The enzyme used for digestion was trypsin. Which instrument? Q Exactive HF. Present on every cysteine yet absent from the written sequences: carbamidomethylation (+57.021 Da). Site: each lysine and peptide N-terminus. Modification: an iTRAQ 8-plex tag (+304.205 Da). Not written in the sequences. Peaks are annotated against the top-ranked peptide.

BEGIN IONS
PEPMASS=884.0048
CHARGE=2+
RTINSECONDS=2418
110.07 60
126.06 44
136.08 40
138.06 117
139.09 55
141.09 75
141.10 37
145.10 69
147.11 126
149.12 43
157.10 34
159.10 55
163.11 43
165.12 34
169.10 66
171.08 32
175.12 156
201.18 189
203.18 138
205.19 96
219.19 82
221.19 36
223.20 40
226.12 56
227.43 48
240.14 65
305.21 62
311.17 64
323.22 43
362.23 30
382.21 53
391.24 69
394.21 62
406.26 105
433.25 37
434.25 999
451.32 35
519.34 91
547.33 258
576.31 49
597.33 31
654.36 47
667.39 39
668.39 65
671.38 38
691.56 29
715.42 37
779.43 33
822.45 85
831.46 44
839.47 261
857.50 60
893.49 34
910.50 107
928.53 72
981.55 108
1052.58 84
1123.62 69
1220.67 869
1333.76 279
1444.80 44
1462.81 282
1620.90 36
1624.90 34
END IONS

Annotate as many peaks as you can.
  169.10 internal PA
  175.12 y1
  226.12 internal PAG
  240.14 internal PAA
  311.17 internal PAAA
  382.21 internal PAAAA
  394.21 internal PAGPA
  406.26 a1
  434.25 b1
  519.34 a2
  547.33 b2
  597.33 y6-NH3
  654.36 y7-NH3
  667.39 y15(2+)
  671.38 y7
  715.42 b4
  822.45 y9-NH3
  839.47 y9
  857.50 b6
  893.49 y10-NH3
  910.50 y10
  928.53 b7
  981.55 y11
  1052.58 y12
  1123.62 y13
  1220.67 y14
  1333.76 y15

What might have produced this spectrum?
ELPAAAAPAGPASLAR, confident

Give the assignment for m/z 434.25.
Identity of m/z 434.25: b1 - the first residue (E), charge 1+.